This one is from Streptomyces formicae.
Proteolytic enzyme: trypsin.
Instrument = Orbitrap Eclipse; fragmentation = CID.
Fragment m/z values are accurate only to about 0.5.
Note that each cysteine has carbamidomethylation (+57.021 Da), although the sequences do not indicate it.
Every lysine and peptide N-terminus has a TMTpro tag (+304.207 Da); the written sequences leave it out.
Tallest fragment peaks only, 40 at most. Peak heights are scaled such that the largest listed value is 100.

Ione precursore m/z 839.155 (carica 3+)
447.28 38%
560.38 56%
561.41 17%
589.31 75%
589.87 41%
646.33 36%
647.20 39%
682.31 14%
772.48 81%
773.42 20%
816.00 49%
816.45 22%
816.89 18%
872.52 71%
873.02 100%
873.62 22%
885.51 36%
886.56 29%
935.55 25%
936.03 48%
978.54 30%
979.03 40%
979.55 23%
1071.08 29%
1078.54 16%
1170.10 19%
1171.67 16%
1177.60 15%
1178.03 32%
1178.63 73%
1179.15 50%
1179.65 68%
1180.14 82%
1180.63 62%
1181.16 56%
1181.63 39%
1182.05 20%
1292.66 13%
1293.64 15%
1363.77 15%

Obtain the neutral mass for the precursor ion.
Subtract 1.00728 from the m/z and multiply the result by 3: 2514.443 Da.

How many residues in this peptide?
Residue count: 18.

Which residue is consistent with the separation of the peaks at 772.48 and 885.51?
The step is 113.03; leucine or isoleucine (L/I) has residue mass 113.08 and matches it.

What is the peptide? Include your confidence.
AALPDLPGLADVKPWTSR
Match confidence: secure

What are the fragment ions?
447.28,b2
560.38,b3
561.41,b3 isotope
589.31,y7^2
646.33,y5
682.31,y9^2
772.48,b5
773.42,b5 isotope
816.00,y12^2
872.52,y13^2
885.51,b6
936.03,b13^2
979.03,y15^2
1071.08,y17^2
1078.54,y6
1171.67,b17^2
1177.60,y7
1292.66,y8
1363.77,y9

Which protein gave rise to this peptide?
PF00070 family, FAD-dependent NAD(P)-disulfide oxidoreductase (KY5_7475, A0A291QM00), residues 150 to 167.

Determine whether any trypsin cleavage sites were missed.
There are none.

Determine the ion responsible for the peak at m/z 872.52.
Assignment for m/z 872.52: y13^2, i.e. the last 13 residues (LPGLADVKPWTSR), charge 2+.

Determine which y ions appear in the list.
y5, y6, y7, y8, y9, y12, y13, y15 and y17.